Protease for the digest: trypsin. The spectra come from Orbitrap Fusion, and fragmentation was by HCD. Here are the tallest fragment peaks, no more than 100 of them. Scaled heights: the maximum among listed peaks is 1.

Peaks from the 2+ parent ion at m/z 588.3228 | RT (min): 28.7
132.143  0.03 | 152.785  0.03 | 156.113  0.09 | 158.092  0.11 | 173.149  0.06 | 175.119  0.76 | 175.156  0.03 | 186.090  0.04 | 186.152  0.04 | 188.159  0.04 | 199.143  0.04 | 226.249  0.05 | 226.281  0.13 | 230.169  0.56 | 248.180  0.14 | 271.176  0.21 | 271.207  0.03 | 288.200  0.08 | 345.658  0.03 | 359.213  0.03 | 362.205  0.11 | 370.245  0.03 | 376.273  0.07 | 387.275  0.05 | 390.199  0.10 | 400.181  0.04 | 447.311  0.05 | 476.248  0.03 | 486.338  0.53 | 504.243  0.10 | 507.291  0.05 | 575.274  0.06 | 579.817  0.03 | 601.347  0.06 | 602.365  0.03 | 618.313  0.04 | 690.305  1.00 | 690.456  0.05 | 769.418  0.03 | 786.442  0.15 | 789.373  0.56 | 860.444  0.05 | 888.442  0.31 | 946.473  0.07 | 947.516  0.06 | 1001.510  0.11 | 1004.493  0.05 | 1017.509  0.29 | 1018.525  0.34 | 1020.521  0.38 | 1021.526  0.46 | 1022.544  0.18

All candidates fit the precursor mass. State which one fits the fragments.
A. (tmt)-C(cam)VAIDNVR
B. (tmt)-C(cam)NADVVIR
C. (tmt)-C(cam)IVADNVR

Option B.

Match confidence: very strong
Fragment assignments: 158.09 -> y1-NH3 | 175.12 -> y1 | 199.14 -> int(VV) | 230.17 -> whole tag | 271.18 -> y2-NH3 | 288.20 -> y2 | 362.21 -> a1 | 370.25 -> y3-NH3 | 390.20 -> b1 | 400.18 -> int(NADV) | 476.25 -> a2 | 486.34 -> y4 | 504.24 -> b2 | 575.27 -> b3 | 690.31 -> b4 | 769.42 -> y7-NH3 | 786.44 -> y7 | 789.37 -> b5 | 860.44 -> a6 | 888.44 -> b6